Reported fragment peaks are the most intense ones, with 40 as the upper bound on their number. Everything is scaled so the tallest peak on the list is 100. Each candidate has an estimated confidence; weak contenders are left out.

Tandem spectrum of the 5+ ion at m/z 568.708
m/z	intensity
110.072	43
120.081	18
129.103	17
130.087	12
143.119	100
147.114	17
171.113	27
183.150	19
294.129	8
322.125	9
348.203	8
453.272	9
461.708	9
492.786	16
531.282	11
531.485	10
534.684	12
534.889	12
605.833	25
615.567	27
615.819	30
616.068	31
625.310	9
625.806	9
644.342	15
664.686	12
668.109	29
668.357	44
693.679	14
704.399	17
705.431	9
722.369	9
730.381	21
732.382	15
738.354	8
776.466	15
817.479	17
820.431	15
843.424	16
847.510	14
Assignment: AVPIHQTTSYLFRDPEHAANLFALK - fairly high
Elemental formula: C131H199N35O36
Calculated mass: 2838.4817 Da
Backbone bonds with an ion: 9 of 24
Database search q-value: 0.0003
Protein: O-acetylhomoserine aminocarboxypropyltransferase (C3Y92_16640, A0A4V0YR70)
Residues: 27-51
Neutral mass: 2838.504 Da
Residues whose order the peaks leave open: A1-V2, P3-I4, H5-T8, S9-D14, P15-E16, N20-L24
Fragment ions: 110.07 imm. H; 120.08 imm. F; 129.10 y1-H2O; 130.09 y1-NH3; 143.12 a2; 147.11 y1; 171.11 b2; 348.20 internal PIH; 492.79 y9++; 534.68 y23^5; 534.89 y23^5 iso1; 605.83 y11++; 664.69 y17+++; 705.43 y6; 730.38 b7-NH3; 776.47 y7; 820.43 y21+++; 847.51 y8

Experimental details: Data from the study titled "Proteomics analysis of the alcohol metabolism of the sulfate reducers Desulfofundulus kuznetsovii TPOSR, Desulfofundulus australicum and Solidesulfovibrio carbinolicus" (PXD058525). Sample details: material: cells; genotype: wild type; treatment: electron donor: methanol; dose: 20 mM; medium: sulfate basal medium with cobalt and vitamin B12; time: mid-exponential phase. Protein digestion was performed with trypsin. Instrument and fragmentation method: Orbitrap Exploris 480, HCD.